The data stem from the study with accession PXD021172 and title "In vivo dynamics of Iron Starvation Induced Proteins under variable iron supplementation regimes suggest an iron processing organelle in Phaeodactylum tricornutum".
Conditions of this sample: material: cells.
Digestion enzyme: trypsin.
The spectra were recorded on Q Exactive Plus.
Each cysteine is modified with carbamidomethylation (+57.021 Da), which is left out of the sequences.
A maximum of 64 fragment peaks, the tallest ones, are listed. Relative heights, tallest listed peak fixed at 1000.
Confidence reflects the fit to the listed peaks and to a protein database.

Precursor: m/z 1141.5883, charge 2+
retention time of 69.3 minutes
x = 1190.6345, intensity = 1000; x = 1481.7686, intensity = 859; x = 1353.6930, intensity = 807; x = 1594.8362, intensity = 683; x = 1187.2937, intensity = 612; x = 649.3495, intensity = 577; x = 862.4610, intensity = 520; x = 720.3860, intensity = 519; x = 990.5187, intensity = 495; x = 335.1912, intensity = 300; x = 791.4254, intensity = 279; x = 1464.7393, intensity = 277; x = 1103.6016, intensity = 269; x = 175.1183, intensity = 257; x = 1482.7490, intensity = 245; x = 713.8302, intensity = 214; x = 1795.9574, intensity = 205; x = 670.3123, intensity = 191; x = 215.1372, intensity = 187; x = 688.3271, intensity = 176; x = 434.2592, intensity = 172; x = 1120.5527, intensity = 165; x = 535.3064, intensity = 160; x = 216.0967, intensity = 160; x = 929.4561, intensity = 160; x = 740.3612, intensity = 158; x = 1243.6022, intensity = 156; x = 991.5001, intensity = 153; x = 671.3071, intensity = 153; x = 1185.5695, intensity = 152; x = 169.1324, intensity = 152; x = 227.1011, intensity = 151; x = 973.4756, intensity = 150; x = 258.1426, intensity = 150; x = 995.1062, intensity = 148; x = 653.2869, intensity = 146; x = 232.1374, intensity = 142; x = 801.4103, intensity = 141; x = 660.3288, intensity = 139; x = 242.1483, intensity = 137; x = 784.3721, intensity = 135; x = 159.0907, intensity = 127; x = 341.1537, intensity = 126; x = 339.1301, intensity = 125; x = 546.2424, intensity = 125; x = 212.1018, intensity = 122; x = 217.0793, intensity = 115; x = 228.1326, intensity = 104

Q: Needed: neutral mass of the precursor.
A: 2281.162 Da. Working: subtract the proton mass 1.00728 from the m/z, then multiply by 2.

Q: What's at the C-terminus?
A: Lysine, K.

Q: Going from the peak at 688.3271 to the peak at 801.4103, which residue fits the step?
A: The step is 113.0832; leucine or isoleucine (L/I) has residue mass 113.0841 and matches it.

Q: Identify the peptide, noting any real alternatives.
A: AGGNSTSLLQYSIQAAANTVTSK
Posterior probability: 0.99

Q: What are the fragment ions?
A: {"internal NT": 216.0967, "internal LQ": 242.1483, "y3": 335.1912, "y4": 434.2592, "y5": 535.3064, "y6": 649.3495, "a8": 660.3288, "b8-18": 670.3123, "b8": 688.3271, "y7": 720.3860, "y8": 791.4254, "b9": 801.4103, "y9": 862.4610, "y10": 990.5187, "y11": 1103.6016, "y12": 1190.6345, "y13": 1353.6930, "y14-17": 1464.7393, "y15": 1594.8362}

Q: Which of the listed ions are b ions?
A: b8 and b9.

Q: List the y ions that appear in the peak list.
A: y3, y4, y5, y6, y7, y8, y9, y10, y11, y12, y13 and y15.